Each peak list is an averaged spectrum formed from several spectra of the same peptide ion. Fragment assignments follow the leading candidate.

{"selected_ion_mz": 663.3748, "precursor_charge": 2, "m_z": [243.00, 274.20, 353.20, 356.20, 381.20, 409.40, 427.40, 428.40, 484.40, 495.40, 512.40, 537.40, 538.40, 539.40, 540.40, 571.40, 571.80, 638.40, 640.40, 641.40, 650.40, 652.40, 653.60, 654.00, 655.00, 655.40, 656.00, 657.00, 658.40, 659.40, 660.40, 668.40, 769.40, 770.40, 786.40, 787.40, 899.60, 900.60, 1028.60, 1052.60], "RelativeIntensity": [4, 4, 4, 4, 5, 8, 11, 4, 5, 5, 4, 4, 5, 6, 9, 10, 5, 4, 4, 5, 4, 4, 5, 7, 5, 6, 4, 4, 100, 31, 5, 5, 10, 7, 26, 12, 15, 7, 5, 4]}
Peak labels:
274.20,y2 +VR
658.40,y6
786.40,y7 +Q
899.60,y8 +L
1028.60,y9 +E
571.40,y10++ +L
427.40,b4
540.40,b5 +L
668.40,b6 +Q
1052.60,b10
641.40,y6-NH3
769.40,y7-NH3
409.40,b4-H2O
650.40,b6-H2O
512.40,a5
428.40,b4 13C
659.40,y6 13C
770.40,y7-NH3 13C
787.40,y7 13C
900.60,y8 13C
Matches:
- LALELQPTGEVR | 99%
Modifications: none | Formula: C58H100N16O19 | Calculated mass: 1324.7351 Da | Intensity explained: 74%

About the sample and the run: Material from Danio rerio was analysed. The experiment used CID for fragmentation. The fragment scans are low resolution (about ±0.5 m/z).